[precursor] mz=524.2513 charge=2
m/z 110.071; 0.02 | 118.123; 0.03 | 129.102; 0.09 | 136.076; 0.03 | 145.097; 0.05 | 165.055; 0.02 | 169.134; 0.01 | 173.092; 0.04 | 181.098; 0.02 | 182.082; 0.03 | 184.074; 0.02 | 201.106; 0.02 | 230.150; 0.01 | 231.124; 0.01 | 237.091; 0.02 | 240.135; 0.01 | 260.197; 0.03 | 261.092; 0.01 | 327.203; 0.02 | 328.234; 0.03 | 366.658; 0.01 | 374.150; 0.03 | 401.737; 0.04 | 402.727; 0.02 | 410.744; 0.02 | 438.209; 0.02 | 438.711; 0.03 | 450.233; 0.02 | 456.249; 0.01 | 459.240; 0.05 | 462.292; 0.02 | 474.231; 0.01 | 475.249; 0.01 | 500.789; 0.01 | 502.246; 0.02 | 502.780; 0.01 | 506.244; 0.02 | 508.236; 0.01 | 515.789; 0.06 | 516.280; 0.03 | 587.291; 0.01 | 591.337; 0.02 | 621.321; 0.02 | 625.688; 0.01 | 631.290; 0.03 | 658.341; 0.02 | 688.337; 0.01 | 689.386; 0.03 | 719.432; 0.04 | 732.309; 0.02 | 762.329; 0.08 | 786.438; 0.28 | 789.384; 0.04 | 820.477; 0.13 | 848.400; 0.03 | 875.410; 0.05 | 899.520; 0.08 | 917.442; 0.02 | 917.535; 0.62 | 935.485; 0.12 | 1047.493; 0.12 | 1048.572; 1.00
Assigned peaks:
* 237.09 = y(2)
* 374.15 = y(3)
* 502.25 = y(4)
* 631.29 = y(5)
* 762.33 = y(6)
* 875.41 = y(7)
* 438.21 = y(7) 2+
* 173.09 = b(2)
* 145.10 = a(2)
* 1047.49 = prec
* 110.07 = imm H
Proposed peptide: TAIMEKHSM
Reliability: probable, 90%
Theoretical neutral mass: 1046.4889 Da | Cleavages seen: 6 of 8 | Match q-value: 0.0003 | Protein: StAR-related lipid transfer protein 13 (STARD13, Q9Y3M8) | Location: 625-633 | Precursor neutral mass: 1046.488 Da
Probably mixed in: MPTKETTKL [z=2] - y(2) 260.20, y(4) 462.29, b(5) 587.29, y(5) 591.34, b(6) 688.34, y(6) 719.43, b(7) 789.38, y(7) 820.48, y(8) 917.54

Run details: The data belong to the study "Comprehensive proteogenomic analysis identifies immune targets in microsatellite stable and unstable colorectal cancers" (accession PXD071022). The sample material stems from Homo sapiens. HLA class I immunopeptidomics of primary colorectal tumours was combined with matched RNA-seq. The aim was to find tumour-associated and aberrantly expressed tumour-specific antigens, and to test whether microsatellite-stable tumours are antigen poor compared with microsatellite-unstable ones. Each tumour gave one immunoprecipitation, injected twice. Recorded for this sample: material: primary tumor tissue (rectum); clinical group: rectum adenocarcinoma; extract: HLA class I peptides (W6/32 immunoprecipitation). No digest: the peptides were measured without adding a protease. Tandem mass spectra were obtained on Orbitrap Ascend.